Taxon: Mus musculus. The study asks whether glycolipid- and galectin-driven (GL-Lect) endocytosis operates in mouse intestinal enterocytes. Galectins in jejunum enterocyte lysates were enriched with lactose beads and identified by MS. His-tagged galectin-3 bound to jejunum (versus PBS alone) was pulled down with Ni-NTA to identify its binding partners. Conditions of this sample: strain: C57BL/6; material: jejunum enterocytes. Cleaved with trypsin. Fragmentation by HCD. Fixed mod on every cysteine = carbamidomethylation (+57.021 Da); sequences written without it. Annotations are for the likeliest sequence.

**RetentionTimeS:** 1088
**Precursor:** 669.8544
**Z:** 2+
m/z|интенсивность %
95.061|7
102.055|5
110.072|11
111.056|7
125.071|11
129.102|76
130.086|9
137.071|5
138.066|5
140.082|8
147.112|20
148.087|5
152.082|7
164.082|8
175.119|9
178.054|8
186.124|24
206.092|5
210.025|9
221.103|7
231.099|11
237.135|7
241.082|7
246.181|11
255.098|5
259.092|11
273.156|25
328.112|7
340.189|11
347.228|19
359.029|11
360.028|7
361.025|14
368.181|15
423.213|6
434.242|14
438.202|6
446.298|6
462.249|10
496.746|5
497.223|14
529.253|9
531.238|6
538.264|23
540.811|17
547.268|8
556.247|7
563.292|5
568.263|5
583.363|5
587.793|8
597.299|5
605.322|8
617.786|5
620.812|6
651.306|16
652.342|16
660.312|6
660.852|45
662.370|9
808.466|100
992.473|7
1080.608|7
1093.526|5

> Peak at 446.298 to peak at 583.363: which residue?
The gap is 137.065, which matches histidine (H), residue mass 137.059.

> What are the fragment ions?
m/z 147.112: y1+
m/z 246.181: y2+
m/z 347.228: y3+
m/z 446.298: y4+
m/z 583.363: y5+
m/z 808.466: y8+
m/z 1080.608: y11+
m/z 540.811: y11++
m/z 605.322: y12++
m/z 259.092: b2+
m/z 531.238: b5+
m/z 992.473: b10+
m/z 496.746: b10++
m/z 1093.526: b11+
m/z 547.268: b11++
m/z 129.102: y1-H2O+
m/z 130.086: y1-NH3+
m/z 241.082: b2-H2O+
m/z 328.112: b3-H2O+
m/z 438.202: b9-H2O++
m/z 538.264: b11-H2O++
m/z 587.793: b12-H2O++
m/z 102.055: a1+
m/z 231.099: a2+
m/z 660.852: p-H2O++
m/z 186.124: int GK
m/z 237.135: int HV
m/z 273.156: int SGK
m/z 462.249: int PGAHV
m/z 563.292: int PGAHVT
m/z 110.072: immonium H

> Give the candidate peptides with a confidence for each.
EESGKPGAHVTVK
How sure: high, 99%

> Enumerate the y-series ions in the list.
y1, y2, y3, y4, y5, y8, y11 and y12.

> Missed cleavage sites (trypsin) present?
No site was missed.